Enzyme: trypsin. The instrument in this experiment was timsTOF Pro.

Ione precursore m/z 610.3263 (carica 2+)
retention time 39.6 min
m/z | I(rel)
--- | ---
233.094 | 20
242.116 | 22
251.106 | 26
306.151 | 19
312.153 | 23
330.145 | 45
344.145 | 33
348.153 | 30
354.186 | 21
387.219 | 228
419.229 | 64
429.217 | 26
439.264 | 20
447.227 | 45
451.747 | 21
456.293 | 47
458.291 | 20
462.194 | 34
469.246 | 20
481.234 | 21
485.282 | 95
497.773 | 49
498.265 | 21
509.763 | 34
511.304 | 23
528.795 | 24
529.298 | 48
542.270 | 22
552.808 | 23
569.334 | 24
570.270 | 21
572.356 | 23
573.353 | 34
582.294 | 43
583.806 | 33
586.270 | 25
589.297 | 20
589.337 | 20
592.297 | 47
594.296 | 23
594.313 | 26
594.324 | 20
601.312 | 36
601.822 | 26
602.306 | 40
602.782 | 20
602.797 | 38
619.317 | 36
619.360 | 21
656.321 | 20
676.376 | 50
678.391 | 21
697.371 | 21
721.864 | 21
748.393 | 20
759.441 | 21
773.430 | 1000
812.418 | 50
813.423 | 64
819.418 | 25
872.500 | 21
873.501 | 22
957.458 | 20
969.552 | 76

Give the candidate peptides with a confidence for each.
YSPVPGYPALR
Probability correct: 0.99

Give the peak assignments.
773.430: y7
387.219: y7^2+
485.282: y9^2+
969.552: y9
419.229: a4
676.376: y6
456.293: y4
447.227: b4
330.145: b3-H2O
601.312: prec-H2O^2+
348.153: b3
251.106: b2
429.217: b4-H2O
601.822: prec-NH3^2+
528.795: y10^2+
873.501: y8 isotope
872.500: y8
619.360: y5
233.094: b2-H2O
439.264: y4-NH3

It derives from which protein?
Aminotransferase (FSA04_03740, A0A5C6LCK7), residues 64 to 74 (not unique: other genes encoding it, 6).

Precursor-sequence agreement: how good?
The theoretical m/z is 610.3271, which gives an error of -1.4 ppm.

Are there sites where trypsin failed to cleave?
Zero.